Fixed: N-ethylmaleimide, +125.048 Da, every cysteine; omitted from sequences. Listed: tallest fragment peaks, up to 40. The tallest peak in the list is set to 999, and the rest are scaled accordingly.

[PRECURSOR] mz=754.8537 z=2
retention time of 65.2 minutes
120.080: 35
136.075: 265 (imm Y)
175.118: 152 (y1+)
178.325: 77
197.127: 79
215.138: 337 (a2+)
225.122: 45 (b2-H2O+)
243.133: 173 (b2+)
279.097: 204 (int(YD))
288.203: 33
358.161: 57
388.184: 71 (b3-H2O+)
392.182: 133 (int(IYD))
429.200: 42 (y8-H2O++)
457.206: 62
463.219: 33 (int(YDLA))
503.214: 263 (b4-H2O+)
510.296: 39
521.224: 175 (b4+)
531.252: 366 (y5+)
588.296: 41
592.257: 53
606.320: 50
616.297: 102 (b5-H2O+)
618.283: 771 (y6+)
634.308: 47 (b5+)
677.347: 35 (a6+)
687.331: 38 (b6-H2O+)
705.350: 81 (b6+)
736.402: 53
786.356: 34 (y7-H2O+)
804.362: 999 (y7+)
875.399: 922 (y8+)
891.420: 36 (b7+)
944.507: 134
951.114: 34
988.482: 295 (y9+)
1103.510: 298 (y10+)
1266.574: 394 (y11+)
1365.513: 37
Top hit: EIYDLAWSPSGDR
Match confidence: confident, 99%
Precursor mass error: -1.0 ppm
Neutral mass: 1507.693 Da
Residues whose order the peaks leave open: E1-I2, P9-D12

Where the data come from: The study covers Yarrowia lipolytica and Rhodotorula toruloides. Sample details: strain: IFO0880; material: cells; method: label-free data-dependent acquisition, Orbitrap Fusion Lumos. Proteolysis: trypsin. Fragmentation was done with HCD.